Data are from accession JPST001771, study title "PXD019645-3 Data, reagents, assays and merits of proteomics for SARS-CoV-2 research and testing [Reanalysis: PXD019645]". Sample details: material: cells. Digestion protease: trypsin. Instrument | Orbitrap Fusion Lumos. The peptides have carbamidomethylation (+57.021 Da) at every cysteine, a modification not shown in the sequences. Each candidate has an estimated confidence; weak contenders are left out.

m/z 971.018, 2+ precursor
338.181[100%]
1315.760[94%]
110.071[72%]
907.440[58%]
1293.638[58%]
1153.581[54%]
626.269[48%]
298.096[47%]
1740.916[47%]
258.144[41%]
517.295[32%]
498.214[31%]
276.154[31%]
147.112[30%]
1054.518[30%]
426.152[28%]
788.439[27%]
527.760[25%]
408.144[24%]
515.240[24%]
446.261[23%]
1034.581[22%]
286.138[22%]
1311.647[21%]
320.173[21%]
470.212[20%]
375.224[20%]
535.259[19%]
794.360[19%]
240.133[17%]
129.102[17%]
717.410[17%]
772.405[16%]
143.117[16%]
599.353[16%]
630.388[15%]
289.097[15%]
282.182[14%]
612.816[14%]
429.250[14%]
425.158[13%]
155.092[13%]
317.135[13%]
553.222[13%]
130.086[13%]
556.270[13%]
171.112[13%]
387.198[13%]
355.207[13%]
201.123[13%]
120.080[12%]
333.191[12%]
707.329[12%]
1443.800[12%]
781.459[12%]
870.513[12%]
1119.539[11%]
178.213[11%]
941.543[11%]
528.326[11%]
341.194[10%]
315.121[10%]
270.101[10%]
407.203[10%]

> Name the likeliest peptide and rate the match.
TVHCQPAIFVASLAAVEK (confidence 0.99)

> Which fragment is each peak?
y1 147.11; y2 276.15; y3 375.22; y4 446.26; y5 517.30; y6 630.39; y7 717.41; y8 788.44; y10 1034.58; y13 1315.76; y14 1443.80; y16 1740.92; b2 201.12; b3 338.18; b4 498.21; b5 626.27; b7 794.36; b8 907.44; b9 1054.52; b9²⁺ 527.76; b10 1153.58; b11²⁺ 612.82; b12 1311.65; y1-H2O 129.10; y1-NH3 130.09; y2-H2O 258.14; b3-H2O 320.17; b12-H2O 1293.64; internal-VA-CO 143.12; internal-VA 171.11; internal-HC-CO 270.10; internal-PAI 282.18; internal-CQ 289.10; internal-HC 298.10; internal-HCQ 426.15; internal-PAIF 429.25; internal-PAIFVA 599.35; imm. H 110.07; imm. F 120.08

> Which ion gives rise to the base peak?
The peak at m/z 338.181 is the ion b3, which here means the first 3 residues (TVH), charge 1+.